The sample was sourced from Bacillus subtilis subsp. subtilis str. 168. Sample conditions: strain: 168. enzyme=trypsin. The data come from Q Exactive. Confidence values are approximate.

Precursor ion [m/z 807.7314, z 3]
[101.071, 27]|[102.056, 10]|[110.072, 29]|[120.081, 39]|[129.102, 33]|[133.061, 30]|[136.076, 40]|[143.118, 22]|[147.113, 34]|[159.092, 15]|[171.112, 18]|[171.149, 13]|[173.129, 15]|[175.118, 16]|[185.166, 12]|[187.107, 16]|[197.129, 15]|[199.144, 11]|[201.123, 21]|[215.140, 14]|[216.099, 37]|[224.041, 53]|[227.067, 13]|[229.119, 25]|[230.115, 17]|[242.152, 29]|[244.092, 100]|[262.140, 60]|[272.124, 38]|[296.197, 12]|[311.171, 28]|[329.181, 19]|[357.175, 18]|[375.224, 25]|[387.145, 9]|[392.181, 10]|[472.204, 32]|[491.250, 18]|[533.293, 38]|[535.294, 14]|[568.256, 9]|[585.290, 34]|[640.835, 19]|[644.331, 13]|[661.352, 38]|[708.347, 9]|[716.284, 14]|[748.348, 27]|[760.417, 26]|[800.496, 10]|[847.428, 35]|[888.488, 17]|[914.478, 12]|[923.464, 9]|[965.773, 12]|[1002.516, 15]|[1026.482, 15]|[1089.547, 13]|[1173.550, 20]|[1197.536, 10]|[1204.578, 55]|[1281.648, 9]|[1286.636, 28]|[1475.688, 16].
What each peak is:
147.11 y1 +K
262.14 y2 +D
375.22 y3 +I
533.29 y5 +SA
661.35 y6 +Q
760.42 y7 +V
888.49 y8 +Q
1002.52 y9 +N
1089.55 y10 +S
1204.58 y11 +D
1475.69 y14 +GDV
244.09 b2 +DQ
357.18 b3 +L
472.20 b4 +D
585.29 b5 +L
748.35 b6 +Y
847.43 b7 +V
129.10 y1-H2O
644.33 y6-NH3
1286.64 y12-NH3
227.07 b2-NH3
568.26 b5-NH3
216.10 a2
329.18 a3
171.15 internal VV-CO
199.14 internal VV
201.12 internal LD-CO
229.12 internal LD
242.15 internal QL
272.12 internal VGD
392.18 internal DLY
491.25 internal DLYV
101.07 Imm-Q
136.08 Imm-Y
Candidate: DQLDLYVVGDVDSNQVQSAIDK
Probability: 99%
Mods: none; Monoisotopic mass: 2420.1707 Da; Mass error: +0.7 ppm; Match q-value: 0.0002; Protein: Probable inactive metalloprotease YmfF (ymfF, O31764); Protein positions: 201-222; Organism: Bacillus subtilis; Order not shown by the fragments: D1-Q2, G9-V11, S18-A19